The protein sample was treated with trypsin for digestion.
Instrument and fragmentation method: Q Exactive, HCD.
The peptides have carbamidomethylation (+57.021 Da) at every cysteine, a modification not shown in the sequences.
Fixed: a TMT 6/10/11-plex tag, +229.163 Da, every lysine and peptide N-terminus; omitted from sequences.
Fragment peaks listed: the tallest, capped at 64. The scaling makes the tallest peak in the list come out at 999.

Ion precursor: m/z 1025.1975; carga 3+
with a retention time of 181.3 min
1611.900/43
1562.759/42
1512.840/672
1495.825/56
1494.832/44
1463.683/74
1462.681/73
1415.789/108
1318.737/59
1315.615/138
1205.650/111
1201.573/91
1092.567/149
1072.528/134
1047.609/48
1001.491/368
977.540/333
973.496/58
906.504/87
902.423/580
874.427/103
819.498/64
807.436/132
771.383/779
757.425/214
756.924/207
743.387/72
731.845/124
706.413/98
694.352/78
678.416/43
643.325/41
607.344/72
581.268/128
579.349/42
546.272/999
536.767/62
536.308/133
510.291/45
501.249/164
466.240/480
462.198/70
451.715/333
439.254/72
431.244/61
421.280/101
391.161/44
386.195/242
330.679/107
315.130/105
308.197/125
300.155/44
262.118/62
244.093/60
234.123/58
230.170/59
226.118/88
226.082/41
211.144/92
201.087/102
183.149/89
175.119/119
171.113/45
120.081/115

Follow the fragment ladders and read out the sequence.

The 3+ precursor ion, m/z 1025.1975, has neutral mass 3072.571 Da.

y ions: C-terminus first, starting mass water plus a proton (19.018):
y1 175.119: +156.101 = R
y3 466.240: +291.121 = a gap that fits Q + Y (order open)
y4 581.268: +115.028 = D
y5 694.352: +113.084 = L/I
y6 807.436: +113.084 = L/I
y7 906.504: +99.068 = V
y8 977.540: +71.036 = A
y9 1092.567: +115.027 = D
y10 1205.650: +113.083 = L/I
y11 1318.737: +113.087 = L/I
y12 1415.789: +97.052 = P
y13 1512.840: +97.051 = P
y14 1611.900: +99.060 = V
Intact peptide (MH+) less the final y ion: 1461.68 = a stretch that the mass alone does not identify

b-ion series, N-terminus onward, starting at 1.007 (a proton):
b2 431.244: +430.237 = a gap that fits N + S, after taking off the terminal +229.16 (order open)
b3 546.272: +115.028 = D
b4 643.325: +97.053 = P
b5 771.383: +128.058 = Q
b6 902.423: +131.040 = M
b7 1001.491: +99.068 = V
b8 1072.528: +71.037 = A
b9 1201.573: +129.045 = E
b10 1315.615: +114.042 = N
b11 1462.681: +147.066 = F

These singly charged ions give only part of the sequence: {430.237}DPQMVAENFVPPLLDAVLLD{291.121}R. L = Leu or Ile.

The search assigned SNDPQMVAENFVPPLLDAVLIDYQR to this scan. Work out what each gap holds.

The gap of 430.237 is (+229.16)-SN, calculated 430.238.
The gap of 291.121 is YQ, calculated 291.122.
Whole peptide: calculated 3072.579 Da, measured 3072.571.

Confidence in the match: 99%
Peak identities: 120.081 is imm(F), 171.113 is internal-VA, 175.119 is y1, 183.149 is internal-PL-CO, 201.087 is internal-AE, 211.144 is internal-PL, 226.082 is internal-EN-H2O, 226.118 is internal-PQ, 230.170 is cleaved tag, 234.123 is internal-NF-CO, 244.093 is internal-EN, 262.118 is internal-NF, 300.155 is internal-VAE, 308.197 is internal-PPL, 315.130 is internal-AEN, 391.161 is internal-ENF, 421.280 is internal-PPLL, 431.244 is b2, 439.254 is internal-PLLD, 462.198 is internal-AENF, 466.240 is y3, 510.291 is internal-PLLDA, 536.308 is internal-PPLLD, 546.272 is b3, 581.268 is y4, 607.344 is internal-PPLLDA, 643.325 is b4, 694.352 is y5, 743.387 is a5, 756.924 is y13^2, 757.425 is y13^2 M+1, 771.383 is b5, 807.436 is y6, 874.427 is a6, 902.423 is b6, 906.504 is y7, 973.496 is a7, 977.540 is y8, 1001.491 is b7, 1072.528 is b8, 1092.567 is y9, 1201.573 is b9, 1205.650 is y10, 1315.615 is b10, 1318.737 is y11, 1415.789 is y12, 1462.681 is b11, 1463.683 is b11 M+1, 1494.832 is y13-H2O, 1495.825 is y13-NH3, 1512.840 is y13, 1611.900 is y14